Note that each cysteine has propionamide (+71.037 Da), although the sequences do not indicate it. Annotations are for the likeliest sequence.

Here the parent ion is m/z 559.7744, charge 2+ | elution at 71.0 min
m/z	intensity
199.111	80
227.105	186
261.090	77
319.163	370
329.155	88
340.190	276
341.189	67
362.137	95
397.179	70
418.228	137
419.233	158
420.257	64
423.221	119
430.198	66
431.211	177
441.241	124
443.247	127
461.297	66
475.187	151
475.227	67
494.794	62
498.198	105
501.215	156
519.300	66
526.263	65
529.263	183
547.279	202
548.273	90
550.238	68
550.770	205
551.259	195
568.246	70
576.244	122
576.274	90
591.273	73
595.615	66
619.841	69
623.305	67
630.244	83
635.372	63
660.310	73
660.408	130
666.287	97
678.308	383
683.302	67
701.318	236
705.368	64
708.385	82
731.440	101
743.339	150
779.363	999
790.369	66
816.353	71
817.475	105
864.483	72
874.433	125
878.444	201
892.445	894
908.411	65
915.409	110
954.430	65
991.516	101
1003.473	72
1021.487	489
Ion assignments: 319.163: y3; 418.228: y4; 547.279: y5; 678.308: y6; 779.363: y7; 892.445: y8; 1021.487: y9; 227.105: b2; 340.190: b3; 441.241: b4; 701.318: b6; 915.409: b8; 529.263: y5-H2O; 660.310: y6-H2O; 874.433: y8-H2O; 1003.473: y9-H2O; 423.221: b4-H2O; 683.302: b6-H2O; 954.430: b9-H2O; 199.111: a2; 550.770: prec-H2O^2+; 551.259: prec-NH3^2+; 261.090: int. ME; 362.137: int. TME; 475.187: int. MEVD
Interpretation: PELTMEVDGK [confident, 99%]
PTMs: none
Chemical formula: C47H79N11O18S
Bonds covered: 8 of 9
Protein match: V-type proton ATPase catalytic subunit A (ATP6V1A, P38606)

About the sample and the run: Source species: Homo sapiens. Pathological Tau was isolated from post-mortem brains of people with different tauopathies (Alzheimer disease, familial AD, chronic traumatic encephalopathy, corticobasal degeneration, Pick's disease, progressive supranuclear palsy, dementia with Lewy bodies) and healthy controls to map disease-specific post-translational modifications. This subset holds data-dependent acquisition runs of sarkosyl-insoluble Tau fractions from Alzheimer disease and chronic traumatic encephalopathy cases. Cleaved with trypsin. What were the spectra measured on? timsTOF Pro.